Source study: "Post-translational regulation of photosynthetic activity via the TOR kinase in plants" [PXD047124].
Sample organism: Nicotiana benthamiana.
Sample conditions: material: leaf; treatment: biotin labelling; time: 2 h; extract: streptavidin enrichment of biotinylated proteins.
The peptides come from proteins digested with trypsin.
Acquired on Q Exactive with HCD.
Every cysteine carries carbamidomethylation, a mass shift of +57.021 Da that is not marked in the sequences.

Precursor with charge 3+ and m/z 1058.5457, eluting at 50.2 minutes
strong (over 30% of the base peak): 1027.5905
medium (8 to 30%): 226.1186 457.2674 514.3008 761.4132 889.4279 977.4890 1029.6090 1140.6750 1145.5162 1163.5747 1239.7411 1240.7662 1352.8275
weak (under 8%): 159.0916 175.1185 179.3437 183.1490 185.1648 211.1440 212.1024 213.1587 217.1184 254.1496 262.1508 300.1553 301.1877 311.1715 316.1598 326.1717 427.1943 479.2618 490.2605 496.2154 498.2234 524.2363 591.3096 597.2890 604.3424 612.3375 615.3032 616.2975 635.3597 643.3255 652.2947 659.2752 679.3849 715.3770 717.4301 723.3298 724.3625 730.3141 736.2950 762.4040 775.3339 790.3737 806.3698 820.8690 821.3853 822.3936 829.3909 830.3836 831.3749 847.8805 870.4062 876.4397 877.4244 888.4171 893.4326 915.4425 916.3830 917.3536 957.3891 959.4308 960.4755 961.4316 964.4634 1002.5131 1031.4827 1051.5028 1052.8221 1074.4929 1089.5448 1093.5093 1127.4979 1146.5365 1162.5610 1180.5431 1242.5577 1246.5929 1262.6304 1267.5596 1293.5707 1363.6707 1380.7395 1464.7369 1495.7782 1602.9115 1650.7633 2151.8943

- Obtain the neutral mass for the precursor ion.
  3172.615 Da, found by subtracting 1.00728 from the m/z and multiplying the difference by 3.

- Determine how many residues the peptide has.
  Its length is 30 residues.

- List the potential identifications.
  LADESVCIGEAPSNQSYLVIPNVLSAAISR
How sure: confident

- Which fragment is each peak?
  175.12,y1
183.15,internal IP-CO
185.16,internal LV-CO
211.14,internal IP
212.10,internal PN
213.16,internal LV
262.15,y2
300.16,b3
311.17,internal PNV
427.19,internal PSNQ
457.27,y9-NH3++
498.22,b5-H2O
514.30,y10++
597.29,b6-H2O
604.34,y6
615.30,b6
717.43,y7
775.33,b7
870.41,b8-H2O
888.42,b8
1027.59,y10
1074.49,b10
1127.50,b11-H2O
1140.68,y11
1145.52,b11
1239.74,y12
1242.56,b12
1352.83,y13
1602.91,y15